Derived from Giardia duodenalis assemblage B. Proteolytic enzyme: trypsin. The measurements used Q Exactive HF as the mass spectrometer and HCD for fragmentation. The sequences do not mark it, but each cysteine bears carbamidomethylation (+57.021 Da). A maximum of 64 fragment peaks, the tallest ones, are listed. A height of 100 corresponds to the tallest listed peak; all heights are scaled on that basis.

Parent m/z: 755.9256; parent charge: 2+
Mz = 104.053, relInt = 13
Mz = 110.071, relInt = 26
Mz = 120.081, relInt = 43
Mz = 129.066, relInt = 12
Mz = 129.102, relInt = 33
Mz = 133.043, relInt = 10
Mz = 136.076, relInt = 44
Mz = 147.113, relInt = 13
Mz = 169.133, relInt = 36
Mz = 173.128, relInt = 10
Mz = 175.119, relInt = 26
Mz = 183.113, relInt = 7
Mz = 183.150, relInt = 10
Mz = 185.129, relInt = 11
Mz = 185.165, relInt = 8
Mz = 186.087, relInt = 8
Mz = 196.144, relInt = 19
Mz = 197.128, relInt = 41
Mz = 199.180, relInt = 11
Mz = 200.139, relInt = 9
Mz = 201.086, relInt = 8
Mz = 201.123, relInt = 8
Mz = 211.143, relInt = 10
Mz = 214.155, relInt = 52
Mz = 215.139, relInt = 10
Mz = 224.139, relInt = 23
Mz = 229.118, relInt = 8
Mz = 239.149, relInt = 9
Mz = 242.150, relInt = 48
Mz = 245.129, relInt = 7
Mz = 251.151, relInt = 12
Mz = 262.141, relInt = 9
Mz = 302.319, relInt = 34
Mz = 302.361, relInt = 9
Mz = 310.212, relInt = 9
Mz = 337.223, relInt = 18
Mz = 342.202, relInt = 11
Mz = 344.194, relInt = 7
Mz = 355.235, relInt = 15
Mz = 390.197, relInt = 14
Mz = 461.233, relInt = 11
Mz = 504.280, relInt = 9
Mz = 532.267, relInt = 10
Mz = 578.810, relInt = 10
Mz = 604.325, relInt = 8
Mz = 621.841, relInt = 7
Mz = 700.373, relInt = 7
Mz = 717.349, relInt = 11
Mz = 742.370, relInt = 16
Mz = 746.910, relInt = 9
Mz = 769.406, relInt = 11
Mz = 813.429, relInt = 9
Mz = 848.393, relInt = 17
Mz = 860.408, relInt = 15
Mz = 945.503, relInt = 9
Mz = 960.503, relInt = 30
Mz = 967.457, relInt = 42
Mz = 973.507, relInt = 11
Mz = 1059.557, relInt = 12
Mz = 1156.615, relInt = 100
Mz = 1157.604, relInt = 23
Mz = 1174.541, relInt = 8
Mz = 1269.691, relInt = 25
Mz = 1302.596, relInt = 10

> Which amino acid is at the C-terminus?
R = arginine.

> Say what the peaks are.
ion	m/z
imm F	120.081
imm Y	136.076
int PV-CO	169.133
y1	175.119
int LP-CO	183.150
int PV	197.128
int LP	211.143
a2	214.155
b2-H2O	224.139
b2	242.150
int LPV	310.212
b3-H2O	337.223
int PVF	344.194
b3	355.235
y9^2+	578.810
p-H2O^2+	746.910
y6	813.429
y7	960.503
y8	1059.557
y9	1156.615
y10	1269.691

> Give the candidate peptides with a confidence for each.
QILPVFNLFYTR
P(correct): 99%

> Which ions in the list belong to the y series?
y1, y6, y7, y8, y9 and y10.

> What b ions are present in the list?
b2 and b3.

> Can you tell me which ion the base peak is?
Peak m/z 1156.615 -> y9: the last 9 residues (PVFNLFYTR), charge 1+.